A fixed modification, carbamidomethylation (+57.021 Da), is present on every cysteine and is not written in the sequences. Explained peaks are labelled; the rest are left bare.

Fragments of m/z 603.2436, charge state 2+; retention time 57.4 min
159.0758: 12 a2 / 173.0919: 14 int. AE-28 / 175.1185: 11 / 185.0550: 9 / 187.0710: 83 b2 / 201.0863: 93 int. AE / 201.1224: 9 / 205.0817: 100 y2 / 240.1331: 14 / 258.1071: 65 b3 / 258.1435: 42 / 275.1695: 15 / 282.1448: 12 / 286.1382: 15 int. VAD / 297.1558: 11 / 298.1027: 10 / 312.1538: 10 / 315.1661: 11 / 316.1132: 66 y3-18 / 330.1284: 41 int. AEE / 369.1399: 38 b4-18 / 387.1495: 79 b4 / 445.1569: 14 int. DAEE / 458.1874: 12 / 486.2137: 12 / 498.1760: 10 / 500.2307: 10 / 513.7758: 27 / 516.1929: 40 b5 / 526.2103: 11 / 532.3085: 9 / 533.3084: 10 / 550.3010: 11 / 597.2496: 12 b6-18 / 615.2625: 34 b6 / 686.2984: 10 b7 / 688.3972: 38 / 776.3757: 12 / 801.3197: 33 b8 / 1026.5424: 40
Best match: ADAEEVADAEAD
Estimated probability: 99%
Formula: C47H72N12O25; Cleavages seen: 8 of 11; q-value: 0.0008; Protein match: Protein RecA (recA, P08280); Position in protein: 335-346; Species: Pseudomonas aeruginosa; Neutral mass: 1204.473 Da; Stretches of unproven order: A1-D2, A9-E10, A11-D12

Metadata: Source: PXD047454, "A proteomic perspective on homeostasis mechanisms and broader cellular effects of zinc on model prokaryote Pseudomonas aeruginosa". organism=Pseudomonas aeruginosa PAO1. Protein cleavage by trypsin. Data were collected on Q Exactive.